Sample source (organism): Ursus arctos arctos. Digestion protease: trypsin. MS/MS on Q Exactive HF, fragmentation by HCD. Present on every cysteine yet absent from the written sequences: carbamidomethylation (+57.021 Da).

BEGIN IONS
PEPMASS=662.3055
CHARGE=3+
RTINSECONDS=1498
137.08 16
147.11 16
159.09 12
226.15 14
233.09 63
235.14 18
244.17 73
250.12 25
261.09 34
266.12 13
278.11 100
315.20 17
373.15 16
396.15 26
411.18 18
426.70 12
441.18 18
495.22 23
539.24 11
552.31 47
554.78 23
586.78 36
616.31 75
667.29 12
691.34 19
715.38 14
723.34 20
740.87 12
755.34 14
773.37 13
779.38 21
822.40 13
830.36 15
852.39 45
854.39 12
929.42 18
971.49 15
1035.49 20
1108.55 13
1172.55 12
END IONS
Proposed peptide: YNYVSWHQQYPGM(ox)APK
Assignment confidence: 0.95
Other candidates: none found
Elemental formula: C92H125N23O25S
Measured neutral mass: 1983.895 Da
Residues whose order the peaks leave open: Y1-N2, S5-W6, P11-M13
Peak labels: y1 = 147.11 | immonium W = 159.09 | y2-H2O = 226.15 | y2 = 244.17 | a2 = 250.12 | b2-NH3 = 261.09 | internal HQ = 266.12 | b2 = 278.11 | y3 = 315.20 | internal PGM(ox)A = 373.15 | internal SWH = 411.18 | b3 = 441.18 | internal SWHQ = 539.24 | y6-CH4SO = 552.31 | y10-CH4SO^2 = 554.78 | y10^2 = 586.78 | y6 = 616.31 | y12-CH4SO^2 = 691.34 | y7-CH4SO = 715.38 | y12^2 = 723.34 | y7 = 779.38 | y14-CH4SO^2 = 822.40 | y14^2 = 854.39 | y9-CH4SO = 971.49 | y9 = 1035.49 | y10-CH4SO = 1108.55 | y10 = 1172.55